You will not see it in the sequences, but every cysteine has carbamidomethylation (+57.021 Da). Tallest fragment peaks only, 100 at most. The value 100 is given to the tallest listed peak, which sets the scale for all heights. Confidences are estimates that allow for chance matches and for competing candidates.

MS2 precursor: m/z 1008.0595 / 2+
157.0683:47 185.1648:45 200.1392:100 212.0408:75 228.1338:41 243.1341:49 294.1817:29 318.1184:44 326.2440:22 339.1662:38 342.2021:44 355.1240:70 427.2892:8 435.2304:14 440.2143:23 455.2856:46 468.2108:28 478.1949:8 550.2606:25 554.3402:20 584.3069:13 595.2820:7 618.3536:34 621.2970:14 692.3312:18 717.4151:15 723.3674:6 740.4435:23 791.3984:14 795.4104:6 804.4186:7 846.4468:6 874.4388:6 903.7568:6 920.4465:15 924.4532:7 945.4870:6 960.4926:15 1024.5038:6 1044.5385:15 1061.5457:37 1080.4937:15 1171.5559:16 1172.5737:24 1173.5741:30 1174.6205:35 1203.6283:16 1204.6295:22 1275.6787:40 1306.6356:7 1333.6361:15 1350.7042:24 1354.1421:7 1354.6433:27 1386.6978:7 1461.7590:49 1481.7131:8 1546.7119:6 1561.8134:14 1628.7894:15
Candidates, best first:
1. LVLEVWTLTNEVDDLKK 0.99
Molecular formula: C92H151N21O29 | Theoretical neutral mass: 2014.0987 Da | Mass error: +2.9 ppm | Intensity explained: 25% | Bond coverage: 9 of 16 | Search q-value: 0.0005 | Source protein: Leucine-rich repeat-containing protein DDB_G0290503 isoform X1 (LOC106569441, A0ABM3CUI0) | Neutral mass: 2014.104 Da | Order not fixed by the main ion series: L1-L3, V12-K17
Fragment assignments: 185.1648 -> a2, 326.2440 -> b3, 342.2021 -> internal-VLE, 427.2892 -> a4, 455.2856 -> b4, 717.4151 -> y6, 846.4468 -> y7, 960.4926 -> y8, 1061.5457 -> y9, 1174.6205 -> y10, 1275.6787 -> y11, 1461.7590 -> y12

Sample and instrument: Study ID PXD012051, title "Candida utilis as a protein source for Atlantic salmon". The sample originates from Salmo salar. The sample: material: blood plasma. The enzyme used for digestion was trypsin. Source instrument: Q Exactive.